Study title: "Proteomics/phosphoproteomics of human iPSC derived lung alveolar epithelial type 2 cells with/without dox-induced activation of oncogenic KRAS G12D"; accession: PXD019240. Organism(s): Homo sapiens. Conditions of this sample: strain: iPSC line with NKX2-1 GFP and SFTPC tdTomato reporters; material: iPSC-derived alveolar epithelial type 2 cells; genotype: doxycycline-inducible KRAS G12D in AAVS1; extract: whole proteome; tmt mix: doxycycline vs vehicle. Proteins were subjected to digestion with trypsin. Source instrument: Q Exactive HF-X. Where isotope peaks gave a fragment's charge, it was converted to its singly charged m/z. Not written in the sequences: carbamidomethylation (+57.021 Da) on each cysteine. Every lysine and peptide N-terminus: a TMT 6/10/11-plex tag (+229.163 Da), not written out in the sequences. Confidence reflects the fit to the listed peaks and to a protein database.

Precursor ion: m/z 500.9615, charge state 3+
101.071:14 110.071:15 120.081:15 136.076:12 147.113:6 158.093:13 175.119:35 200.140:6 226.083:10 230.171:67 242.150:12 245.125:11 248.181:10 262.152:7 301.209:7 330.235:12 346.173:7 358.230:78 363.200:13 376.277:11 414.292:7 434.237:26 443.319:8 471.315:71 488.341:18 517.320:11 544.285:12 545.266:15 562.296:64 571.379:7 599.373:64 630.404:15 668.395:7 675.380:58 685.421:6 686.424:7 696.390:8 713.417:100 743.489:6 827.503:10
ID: QLQNIIQATSR
Conf.: 99%
Close rivals: -
Molecular formula: C61[13C]4H114N19[15N]O20
Theoretical neutral mass: 1499.8623 Da
Mass error: +0.3 ppm
Intensity explained: 80%
Backbone bonds with an ion: 10 of 10
Protein's organism: Homo sapiens
Observed mass: 1499.863 Da
Order taken from the database: none
Explained peaks: {"y1 +R": 175.119, "y2 +S": 262.152, "y3 +T": 363.200, "y4 +A": 434.237, "y5 +Q": 562.296, "y6 +I": 675.380, "b1 +Q": 358.230, "b2 +L": 471.315, "b3 +Q": 599.373, "b4 +N": 713.417, "y1-NH3": 158.093, "y2-NH3": 245.125, "y3-NH3": 346.173, "y5-H2O": 544.285, "y5-NH3": 545.266, "b4-NH3": 696.390, "a1": 330.235, "a2": 443.319, "a3": 571.379, "a4": 685.421, "internal-LQ": 242.150, "imm Q": 101.071, "whole tag": 230.171}